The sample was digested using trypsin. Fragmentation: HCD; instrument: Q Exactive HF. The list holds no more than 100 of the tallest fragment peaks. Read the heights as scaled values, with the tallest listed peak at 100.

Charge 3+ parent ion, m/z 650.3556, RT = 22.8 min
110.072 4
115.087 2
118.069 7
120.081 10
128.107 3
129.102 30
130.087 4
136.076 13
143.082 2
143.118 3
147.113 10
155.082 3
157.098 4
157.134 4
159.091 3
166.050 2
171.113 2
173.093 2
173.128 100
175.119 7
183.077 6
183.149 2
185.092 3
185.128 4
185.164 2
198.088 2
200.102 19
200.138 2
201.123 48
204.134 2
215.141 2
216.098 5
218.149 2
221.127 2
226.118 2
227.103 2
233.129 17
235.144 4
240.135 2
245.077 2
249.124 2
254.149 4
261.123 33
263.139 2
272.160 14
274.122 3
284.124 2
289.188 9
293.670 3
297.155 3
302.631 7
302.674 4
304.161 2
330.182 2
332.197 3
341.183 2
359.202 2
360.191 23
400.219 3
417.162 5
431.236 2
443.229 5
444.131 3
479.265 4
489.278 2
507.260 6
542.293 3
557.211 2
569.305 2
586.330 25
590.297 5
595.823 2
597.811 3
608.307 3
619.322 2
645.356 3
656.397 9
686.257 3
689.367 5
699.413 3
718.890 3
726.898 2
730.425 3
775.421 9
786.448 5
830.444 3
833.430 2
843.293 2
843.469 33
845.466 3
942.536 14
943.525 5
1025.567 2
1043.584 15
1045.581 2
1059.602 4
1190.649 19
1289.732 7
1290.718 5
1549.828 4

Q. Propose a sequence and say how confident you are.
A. SIAQPYVFTVGSLPGKER
Match confidence: 0.99

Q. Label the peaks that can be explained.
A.
ion	m/z
y1	175.119
y2	304.161
y4	489.278
y5	586.330
y5 2+	293.670
y6	699.413
y7	786.448
y8	843.469
y9	942.536
y10	1043.584
y11	1190.649
y13 2+	726.898
y14	1549.828
y14 2+	775.421
b2	201.123
b3	272.160
b4	400.219
y5-NH3	569.305
y10-H2O	1025.567
y15-H2O 2+	830.444
b3-H2O	254.149
b5-H2O	479.265
a2	173.128
int(VG-CO)	129.102
int(PG)	155.082
int(VG)	157.098
int(IA-CO)	157.134
int(IA)	185.128
int(AQ)	200.102
int(FT-CO)	221.127
int(QP)	226.118
int(PY-CO)	233.129
int(YV-CO)	235.144
int(FT)	249.124
int(PY)	261.123
int(YV)	263.139
int(AQP)	297.155
int(PYV)	360.191
int(PYVF)	507.260
int(PYVFT)	608.307
imm F	120.081
imm Y	136.076

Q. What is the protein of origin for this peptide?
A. peptidylprolyl isomerase (LOC100831262, I1HWE4), residues 134 to 151.

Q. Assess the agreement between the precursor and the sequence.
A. Taking 650.3545 as the calculated m/z, the error equals +1.6 ppm.

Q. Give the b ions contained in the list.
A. b2, b3 and b4.